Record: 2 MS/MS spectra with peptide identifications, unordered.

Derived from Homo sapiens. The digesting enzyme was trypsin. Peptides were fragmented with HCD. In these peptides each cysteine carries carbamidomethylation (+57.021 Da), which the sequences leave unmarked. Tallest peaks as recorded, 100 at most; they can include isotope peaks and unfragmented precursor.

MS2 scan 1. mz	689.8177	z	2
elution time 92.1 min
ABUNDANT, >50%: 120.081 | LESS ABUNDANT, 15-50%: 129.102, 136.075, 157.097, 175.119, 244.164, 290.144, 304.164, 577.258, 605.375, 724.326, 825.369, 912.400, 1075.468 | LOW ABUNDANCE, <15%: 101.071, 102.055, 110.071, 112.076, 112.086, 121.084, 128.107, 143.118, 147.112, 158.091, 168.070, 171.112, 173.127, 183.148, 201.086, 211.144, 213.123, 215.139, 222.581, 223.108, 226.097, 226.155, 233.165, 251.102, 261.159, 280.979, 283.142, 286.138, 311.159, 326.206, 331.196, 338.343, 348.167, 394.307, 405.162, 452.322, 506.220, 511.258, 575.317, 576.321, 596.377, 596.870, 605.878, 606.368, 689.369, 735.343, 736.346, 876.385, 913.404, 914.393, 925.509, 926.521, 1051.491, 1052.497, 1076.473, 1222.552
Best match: (carb)-LFYSTFATDDR
Assignment confidence: 0.99
Mods: carbamylation on the N-terminus; Chemical formula: C62H87N15O21; Protein's organism: Homo sapiens; Neutral mass: 1377.621 Da
Identified fragments:
112.086	imm. R-17
120.081	imm. F
121.084	imm. F M+1
129.102	a1
136.075	imm. Y
157.097	b1
158.091	y1-17
175.119	y1
223.108	int. YS-28
251.102	int. YS
290.144	y2
304.164	b2
506.220	y4
577.258	y5
724.326	y6
825.369	y7
912.400	y8
913.404	y8 M+1
1075.468	y9
1076.473	y9 M+1
1222.552	y10

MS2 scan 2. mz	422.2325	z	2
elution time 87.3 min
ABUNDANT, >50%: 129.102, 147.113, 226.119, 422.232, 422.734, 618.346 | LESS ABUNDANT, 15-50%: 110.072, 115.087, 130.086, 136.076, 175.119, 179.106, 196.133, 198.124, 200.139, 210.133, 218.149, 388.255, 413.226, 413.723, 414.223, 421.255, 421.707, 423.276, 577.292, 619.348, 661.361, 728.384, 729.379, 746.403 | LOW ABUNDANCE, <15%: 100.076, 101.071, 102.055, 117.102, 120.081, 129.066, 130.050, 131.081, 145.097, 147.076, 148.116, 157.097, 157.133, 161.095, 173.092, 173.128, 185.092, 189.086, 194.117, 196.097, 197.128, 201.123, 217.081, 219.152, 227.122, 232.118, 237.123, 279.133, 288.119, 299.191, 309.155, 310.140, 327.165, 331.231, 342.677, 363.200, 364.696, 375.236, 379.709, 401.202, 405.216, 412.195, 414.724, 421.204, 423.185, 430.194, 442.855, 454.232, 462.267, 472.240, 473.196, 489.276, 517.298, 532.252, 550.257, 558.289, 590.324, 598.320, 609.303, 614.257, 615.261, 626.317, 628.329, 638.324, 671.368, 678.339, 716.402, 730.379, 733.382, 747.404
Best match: PQTQ(deam)GLAK
Assignment confidence: 0.99
Mods: deamidation on Q4; Chemical formula: C36H62N10O13; Neutral mass: 842.450 Da
Identified fragments:
101.071	imm. Q
129.102	y1-18
130.086	y1-17
147.113	y1
148.116	y1 M+1
198.124	a2
200.139	y2-18
201.123	y2-17
218.149	y2
219.152	y2 M+1
226.119	b2
227.122	b2 M+1
288.119	int. TQ(deam)G
309.155	b3-18
310.140	b3-17
327.165	b3
331.231	y3
364.696	y7-18^2
388.255	y4
401.202	int. TQ(deam)GL
413.226	prec-18^2
413.723	prec-17^2
414.223	prec-17^2 M+1
414.724	prec-17^2 M+2
422.232	prec^2
422.734	prec^2 M+1
517.298	y5
598.320	a6
618.346	y6
619.348	y6 M+1
626.317	b6
729.379	y7-17
730.379	y7-17 M+1
746.403	y7
747.404	y7 M+1